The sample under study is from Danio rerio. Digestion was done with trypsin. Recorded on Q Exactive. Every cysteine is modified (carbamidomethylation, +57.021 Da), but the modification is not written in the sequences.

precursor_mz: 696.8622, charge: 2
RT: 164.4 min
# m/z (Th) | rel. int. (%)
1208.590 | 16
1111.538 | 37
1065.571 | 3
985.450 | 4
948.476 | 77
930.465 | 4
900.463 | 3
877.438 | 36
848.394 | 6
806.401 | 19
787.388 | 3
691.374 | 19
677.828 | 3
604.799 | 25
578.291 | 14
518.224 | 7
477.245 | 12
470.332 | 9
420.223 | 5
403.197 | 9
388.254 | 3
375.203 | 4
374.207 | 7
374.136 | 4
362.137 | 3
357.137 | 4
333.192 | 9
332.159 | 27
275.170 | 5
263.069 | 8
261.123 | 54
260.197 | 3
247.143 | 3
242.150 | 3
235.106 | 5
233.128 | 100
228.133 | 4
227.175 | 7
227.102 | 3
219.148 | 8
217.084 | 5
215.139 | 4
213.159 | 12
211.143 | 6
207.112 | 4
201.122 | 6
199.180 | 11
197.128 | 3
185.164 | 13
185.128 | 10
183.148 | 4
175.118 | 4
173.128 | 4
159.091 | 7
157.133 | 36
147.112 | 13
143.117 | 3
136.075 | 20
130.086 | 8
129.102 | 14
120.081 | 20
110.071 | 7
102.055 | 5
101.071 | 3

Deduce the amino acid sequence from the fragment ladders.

From precursor m/z 696.8622 and charge 2+, the neutral mass comes to 1391.710 Da.

y-ion ladder, read starting at the C-terminus, from H2O plus a proton (19.018):
y1 147.112: +128.094 = K
y2 333.192: +186.080 = W
y3 420.223: +87.031 = S
y4 477.245: +57.022 = G
y5 578.291: +101.046 = T
y6 691.374: +113.083 = L/I
y7 806.401: +115.027 = D
y8 877.438: +71.037 = A
y9 948.476: +71.038 = A
y10 1111.538: +163.062 = Y
y11 1208.590: +97.052 = P
Subtract the last y ion from the whole peptide (MH+): 184.13 = a gap, perhaps A + L/I

Putting the steps together: <184.13>PYAADLTGSWK. This is not a full sequence. Mass does not tell L from I, so L stands for either.

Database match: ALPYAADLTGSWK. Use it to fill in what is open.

184.13 = AL (calculated 184.121)
Calculated mass 1391.709 Da; observed 1391.710 Da.

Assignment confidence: 0.99
Ion assignments:
PY-28 internal: 233.128
y(9): 948.476
PY internal: 261.123
y(10): 1111.538
y(8): 877.438
a(2): 157.133
PYA internal: 332.159
y(11)(2+): 604.799
Y immonium: 136.075
y(7): 806.401
y(6): 691.374
y(11): 1208.590
y(1)-18: 129.102
y(5): 578.291
y(1): 147.112
y(4): 477.245
b(2): 185.128
y(2): 333.192
y(3)-17: 403.197
y(1)-17: 130.086
PYAAD internal: 518.224
W immonium: 159.091
LPY internal: 374.207
LP internal: 211.143
YA internal: 235.106
y(3): 420.223
LT internal: 215.139
YA-28 internal: 207.112
LP-28 internal: 183.148
y(9)-18: 930.465
LT-18 internal: 197.128